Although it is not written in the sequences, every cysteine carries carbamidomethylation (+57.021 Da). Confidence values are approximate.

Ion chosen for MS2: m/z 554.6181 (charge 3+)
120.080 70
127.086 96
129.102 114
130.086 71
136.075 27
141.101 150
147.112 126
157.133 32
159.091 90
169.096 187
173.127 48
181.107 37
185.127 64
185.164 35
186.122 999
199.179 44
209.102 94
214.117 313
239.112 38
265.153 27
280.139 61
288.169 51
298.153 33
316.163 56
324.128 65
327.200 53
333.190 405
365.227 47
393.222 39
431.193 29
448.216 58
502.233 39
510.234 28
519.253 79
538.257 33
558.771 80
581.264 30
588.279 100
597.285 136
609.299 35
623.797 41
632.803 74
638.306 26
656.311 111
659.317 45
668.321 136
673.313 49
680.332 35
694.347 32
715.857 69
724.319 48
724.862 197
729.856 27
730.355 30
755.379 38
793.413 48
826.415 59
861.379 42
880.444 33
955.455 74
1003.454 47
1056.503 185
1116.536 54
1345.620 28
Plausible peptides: {"NVIAAHTEAVHADWK": 0.99}
PTMs: none
Matched intensity: 73%
Bond coverage: 13 of 14
Species: Sparus aurata
Observed mass: 1660.832 Da
Residues whose order the peaks leave open: N1-V2
Identified fragments: y1-18 129.102 | y1-17 130.086 | y1 147.112 | int IA-28 157.133 | Imm-W 159.091 | int AH-28 181.107 | int IA 185.127 | a2 186.122 | int AH 209.102 | b2 214.117 | int HT 239.112 | int AAH 280.139 | y2-17 316.163 | int HAD 324.128 | b3 327.200 | y2 333.190 | int IAAH 393.222 | y3-17 431.193 | y3 448.216 | y4 519.253 | y10-18^2 588.279 | y10^2 597.285 | y11-18^2 623.797 | y11^2 632.803 | y5-18 638.306 | y5 656.311 | y12-18^2 659.317 | y12^2 668.321 | y13-18^2 715.857 | y13^2 724.862 | y6 755.379 | y7 826.415 | y8 955.455 | y9 1056.503

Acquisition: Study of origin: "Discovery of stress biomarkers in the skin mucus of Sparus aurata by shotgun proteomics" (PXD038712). Sample species: Sparus aurata. Sample details: material: skin mucus; treatment: hypoxia. Peptides were generated by digestion with trypsin. Instrument of acquisition: Q Exactive.